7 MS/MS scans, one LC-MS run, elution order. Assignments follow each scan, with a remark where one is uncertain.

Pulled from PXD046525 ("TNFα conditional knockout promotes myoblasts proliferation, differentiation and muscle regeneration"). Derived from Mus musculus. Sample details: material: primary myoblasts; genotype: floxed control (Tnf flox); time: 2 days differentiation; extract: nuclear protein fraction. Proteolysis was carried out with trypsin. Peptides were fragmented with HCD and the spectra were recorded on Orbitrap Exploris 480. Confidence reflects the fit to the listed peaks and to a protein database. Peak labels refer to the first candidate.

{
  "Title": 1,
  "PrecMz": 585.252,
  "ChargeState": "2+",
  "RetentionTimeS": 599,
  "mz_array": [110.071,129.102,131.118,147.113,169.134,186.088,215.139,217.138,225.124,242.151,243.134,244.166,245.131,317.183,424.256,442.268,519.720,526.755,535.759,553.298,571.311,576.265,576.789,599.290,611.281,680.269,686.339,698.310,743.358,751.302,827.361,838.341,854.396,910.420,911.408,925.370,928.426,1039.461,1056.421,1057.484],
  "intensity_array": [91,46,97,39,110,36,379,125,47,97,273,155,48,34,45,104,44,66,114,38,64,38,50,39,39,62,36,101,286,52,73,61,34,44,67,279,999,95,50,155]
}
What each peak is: 680.27: y5; 751.30: y6 +A; 838.34: y7 +S; 925.37: y8 +S; 1056.42: y9 +M; 245.13: b2 +LM; 217.14: a2
First choice: LMSSAEESC(cam)R (0.90)
Theoretical neutral mass: 1168.4853 Da | Order not shown by the fragments: E6-R10
Likely interfering peptide: LEGQGDEPTPK (2+, m/z 585.79): 147.11: y1; 243.13: b2; 244.17: y2; 442.27: y4; 571.31: y5; 686.34: y6; 743.36: y7; 1057.48: y10

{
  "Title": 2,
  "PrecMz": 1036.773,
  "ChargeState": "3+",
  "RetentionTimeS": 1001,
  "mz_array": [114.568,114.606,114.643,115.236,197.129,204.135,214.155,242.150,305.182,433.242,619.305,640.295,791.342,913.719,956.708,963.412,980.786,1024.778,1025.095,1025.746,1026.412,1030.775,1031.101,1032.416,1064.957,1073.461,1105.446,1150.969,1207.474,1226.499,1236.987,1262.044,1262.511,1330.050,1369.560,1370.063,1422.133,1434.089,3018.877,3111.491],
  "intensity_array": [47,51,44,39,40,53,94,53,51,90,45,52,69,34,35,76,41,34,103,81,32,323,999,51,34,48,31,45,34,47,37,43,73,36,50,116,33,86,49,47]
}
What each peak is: 204.14: y2 +GK; 305.18: y3 +T; 433.24: y5 +GA; 619.31: y7 +AD; 963.41: y11; 1207.47: y13 +ED; 1105.45: y21^2; 1226.50: y23^2 +LE; 1369.56: y26^2 +SQA; 1434.09: y27^2 +E; 242.15: b2 +QL; 1073.46: b18^2; 640.30: b6-17; 1064.96: b18-17^2; 1150.97: b20-17^2; 1236.99: b22-17^2; 214.16: a2; 1030.78: prec-18^3; 1031.10: prec-17^3; 1370.06: y26^2+i
First choice: QLESQALEEKERDDDDEDGDGDADGATGK (0.90)
Theoretical neutral mass: 3107.2923 Da | Order not shown by the fragments: Q1-L2, S4-A6, L7-E8, E9-D16, E17-D18, G19-D22, A23-D24, G25-A26, G28-K29

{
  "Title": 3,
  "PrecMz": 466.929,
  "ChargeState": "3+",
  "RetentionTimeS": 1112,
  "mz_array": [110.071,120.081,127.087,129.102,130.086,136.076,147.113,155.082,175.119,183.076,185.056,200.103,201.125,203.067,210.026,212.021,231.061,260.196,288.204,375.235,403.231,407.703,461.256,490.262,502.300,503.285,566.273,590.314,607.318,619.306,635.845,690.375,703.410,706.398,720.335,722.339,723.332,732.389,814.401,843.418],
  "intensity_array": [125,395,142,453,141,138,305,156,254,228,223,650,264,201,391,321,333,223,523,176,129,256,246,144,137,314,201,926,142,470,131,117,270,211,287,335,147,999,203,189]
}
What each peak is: 147.11: y1 +K; 635.85: y10^2; 129.10: y1-18; 130.09: y1-17; 461.26: prec-17^3; 110.07: imm H
First choice: KTKDELLHWTK (0.60)

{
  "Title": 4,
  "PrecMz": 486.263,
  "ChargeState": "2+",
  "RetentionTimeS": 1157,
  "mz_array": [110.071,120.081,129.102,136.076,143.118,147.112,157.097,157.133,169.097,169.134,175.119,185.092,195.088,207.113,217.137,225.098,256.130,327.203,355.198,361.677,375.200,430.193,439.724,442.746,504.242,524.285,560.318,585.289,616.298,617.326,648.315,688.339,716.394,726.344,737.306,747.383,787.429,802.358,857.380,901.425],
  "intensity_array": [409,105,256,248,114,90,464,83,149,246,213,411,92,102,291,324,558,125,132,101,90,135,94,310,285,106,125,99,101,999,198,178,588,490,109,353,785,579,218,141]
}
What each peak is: 175.12: y1 +R; 375.20: y3 +AE; 504.24: y4 +E; 617.33: y5 +L; 716.39: y6 +V; 787.43: y7 +A; 442.75: y8^2 +P; 185.09: b2 +SP; 256.13: b3 +A; 355.20: b4 +V; 157.10: a2; 327.20: a4; 169.10: int. PA
First choice: SPAVLEAER (0.99)
Theoretical neutral mass: 970.5084 Da | Order not shown by the fragments: A7-E8

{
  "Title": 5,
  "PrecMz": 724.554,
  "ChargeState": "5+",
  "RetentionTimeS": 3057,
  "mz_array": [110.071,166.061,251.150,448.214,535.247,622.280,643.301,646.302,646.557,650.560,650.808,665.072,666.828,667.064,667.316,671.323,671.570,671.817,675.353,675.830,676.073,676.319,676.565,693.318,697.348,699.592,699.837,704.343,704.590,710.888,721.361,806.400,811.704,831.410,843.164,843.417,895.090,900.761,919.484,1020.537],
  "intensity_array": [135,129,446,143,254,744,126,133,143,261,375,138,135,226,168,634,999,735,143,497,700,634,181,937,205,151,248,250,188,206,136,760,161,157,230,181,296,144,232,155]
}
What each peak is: 448.21: y4; 535.25: y5 +S; 622.28: y6 +S; 693.32: y7 +A; 806.40: y8 +L; 919.48: y9 +I; 1020.54: y10 +T; 251.15: b2 +LH; 900.76: b22^3; 110.07: imm H
First choice: LHTFESHKDEIFQVHWSPHNETILASSGTDR (0.90)
Theoretical neutral mass: 3617.7288 Da | Order not shown by the fragments: L1-H2, T3-E21, G28-R31

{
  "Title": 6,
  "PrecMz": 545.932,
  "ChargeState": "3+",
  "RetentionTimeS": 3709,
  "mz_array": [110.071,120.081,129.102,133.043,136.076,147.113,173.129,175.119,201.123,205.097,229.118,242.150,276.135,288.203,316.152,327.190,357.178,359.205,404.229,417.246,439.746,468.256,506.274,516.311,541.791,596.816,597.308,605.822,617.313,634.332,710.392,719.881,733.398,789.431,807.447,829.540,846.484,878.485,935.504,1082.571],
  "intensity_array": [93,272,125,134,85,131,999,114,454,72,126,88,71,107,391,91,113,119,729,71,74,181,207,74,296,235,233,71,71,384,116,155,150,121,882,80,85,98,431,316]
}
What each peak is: 175.12: y1 +R; 359.21: y3 +PS; 506.27: y4 +F; 634.33: y5 +Q; 733.40: y6 +V; 846.48: y7 +L; 120.08: imm F; 133.04: imm C(cam)
First choice: QEDGSLC(cam)LVQFPSR (0.90)
Theoretical neutral mass: 1634.7723 Da | Order not shown by the fragments: Q1-C7, P12-S13

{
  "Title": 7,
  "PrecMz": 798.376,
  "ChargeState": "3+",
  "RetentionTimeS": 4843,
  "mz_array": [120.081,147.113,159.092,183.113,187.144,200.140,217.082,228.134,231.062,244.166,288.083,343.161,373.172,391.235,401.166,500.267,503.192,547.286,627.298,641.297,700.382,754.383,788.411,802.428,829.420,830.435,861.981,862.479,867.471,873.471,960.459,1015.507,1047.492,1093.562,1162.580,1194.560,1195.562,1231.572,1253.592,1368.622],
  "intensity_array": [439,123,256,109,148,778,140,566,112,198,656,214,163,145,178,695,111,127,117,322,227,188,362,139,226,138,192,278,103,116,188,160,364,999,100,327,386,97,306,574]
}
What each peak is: 500.27: y4; 700.38: y6 +TV; 1015.51: y8 +WE; 1162.58: y9 +F; 829.42: b8; 1231.57: b11 +C(cam)EI; 183.11: b2-18; 120.08: imm F; 159.09: imm W
First choice: VTQLEGNSC(cam)EIFWETVPPMR (0.90)
Theoretical neutral mass: 2392.1192 Da | Order not shown by the fragments: V1-S8, C9-I11, W13-E14, T15-V16, P17-R20